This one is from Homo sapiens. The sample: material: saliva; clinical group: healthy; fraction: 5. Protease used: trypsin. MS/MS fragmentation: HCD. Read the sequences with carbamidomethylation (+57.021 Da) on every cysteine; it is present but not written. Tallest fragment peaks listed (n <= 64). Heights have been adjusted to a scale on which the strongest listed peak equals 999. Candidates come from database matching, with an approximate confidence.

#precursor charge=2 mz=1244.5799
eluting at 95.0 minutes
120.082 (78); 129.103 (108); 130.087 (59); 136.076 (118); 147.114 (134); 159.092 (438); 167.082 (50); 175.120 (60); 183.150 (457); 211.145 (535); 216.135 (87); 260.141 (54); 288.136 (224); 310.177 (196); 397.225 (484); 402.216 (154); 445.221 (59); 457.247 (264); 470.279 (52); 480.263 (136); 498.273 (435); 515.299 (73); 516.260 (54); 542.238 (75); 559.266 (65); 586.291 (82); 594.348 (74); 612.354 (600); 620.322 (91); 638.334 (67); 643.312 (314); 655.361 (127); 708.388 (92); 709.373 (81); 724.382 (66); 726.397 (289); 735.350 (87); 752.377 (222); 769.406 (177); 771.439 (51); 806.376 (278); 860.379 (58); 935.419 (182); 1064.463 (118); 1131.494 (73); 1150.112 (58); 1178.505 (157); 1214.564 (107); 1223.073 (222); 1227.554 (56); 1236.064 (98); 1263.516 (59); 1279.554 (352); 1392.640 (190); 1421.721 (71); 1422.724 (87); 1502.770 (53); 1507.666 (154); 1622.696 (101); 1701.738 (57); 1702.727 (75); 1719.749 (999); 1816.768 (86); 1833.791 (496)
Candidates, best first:
#1 PIWTR[Deamidated]NPDDITNEEYGEFYK, 99%
Modified residues: citrullination on R5
Mass error: +8.9 ppm
Precursor neutral mass: 2487.145 Da
Residues the ladder does not order: P1-I2
Explained peaks: y1 at 147.11, y2 at 310.18, y3 at 457.25, y4 at 586.29, y5 at 643.31, y6 at 806.38, y7 at 935.42, y8 at 1064.46, y9 at 1178.51, y10 at 1279.55, y11 at 1392.64, y12 at 1507.67, y13 at 1622.70, y14 at 1719.75, y14++ at 860.38, y15 at 1833.79, b2 at 211.15, b3 at 397.23, b4 at 498.27, b5 at 655.36, b6 at 769.41, y1-H2O at 129.10, y1-NH3 at 130.09, y14-H2O at 1701.74, y14-NH3 at 1702.73, y15-NH3 at 1816.77, b4-H2O at 480.26, b5-NH3 at 638.33, b6-NH3 at 752.38, a2 at 183.15, a4 at 470.28, p-NH3++ at 1236.06, internal WT-CO at 260.14, internal WT at 288.14, internal WTR[Deamidated] at 445.22, internal WTR[Deamidated]N at 559.27, Imm-F at 120.08, Imm-Y at 136.08, Imm-W at 159.09